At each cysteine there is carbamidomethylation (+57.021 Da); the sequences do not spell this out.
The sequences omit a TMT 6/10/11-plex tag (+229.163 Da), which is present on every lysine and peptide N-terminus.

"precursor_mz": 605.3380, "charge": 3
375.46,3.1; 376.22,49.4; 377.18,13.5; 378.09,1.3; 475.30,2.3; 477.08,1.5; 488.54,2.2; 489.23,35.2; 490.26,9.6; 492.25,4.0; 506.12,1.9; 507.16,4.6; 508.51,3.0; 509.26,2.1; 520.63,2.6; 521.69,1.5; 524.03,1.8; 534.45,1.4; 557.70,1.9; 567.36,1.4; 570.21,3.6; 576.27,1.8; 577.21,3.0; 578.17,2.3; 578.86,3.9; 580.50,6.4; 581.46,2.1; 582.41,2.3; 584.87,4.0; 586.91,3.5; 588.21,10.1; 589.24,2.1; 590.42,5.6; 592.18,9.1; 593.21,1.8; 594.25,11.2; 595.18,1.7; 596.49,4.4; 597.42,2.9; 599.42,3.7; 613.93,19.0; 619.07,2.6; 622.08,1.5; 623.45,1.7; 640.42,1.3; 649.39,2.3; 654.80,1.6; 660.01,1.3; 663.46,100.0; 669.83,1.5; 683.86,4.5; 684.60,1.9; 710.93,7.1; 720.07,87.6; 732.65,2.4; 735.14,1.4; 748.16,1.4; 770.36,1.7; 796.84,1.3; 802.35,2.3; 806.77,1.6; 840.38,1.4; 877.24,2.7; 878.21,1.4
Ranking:
1. EFLEEYDAVLK: 99%
Mods: only the fixed ones
Molecular formula: C79[13C]8H134N14[15N]2O25
Theoretical neutral mass: 1812.9915 Da
Precursor mass error: +0.4 ppm
Intensity explained: 69%
Bonds covered: 4 of 10
Species: Mus musculus
Order taken from the database: E1-E5, Y6-A8
What each peak is: 663.46 [b9 2+], 720.07 [b10 2+], 376.22 [y1], 489.23 [y2], 613.93 [b8 2+], 377.18 [y1 M+1], 588.21 [y3], 490.26 [y2 M+1], 877.24 [b5], 589.24 [y3 M+1], 878.21 [b5 M+1]

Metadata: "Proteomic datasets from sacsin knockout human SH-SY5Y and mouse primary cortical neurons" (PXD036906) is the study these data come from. Source species: Mus musculus. Proteins were digested with trypsin. For these spectra the fragmentation method was CID. Low-resolution MS/MS; allow 0.5 m/z on fragment masses.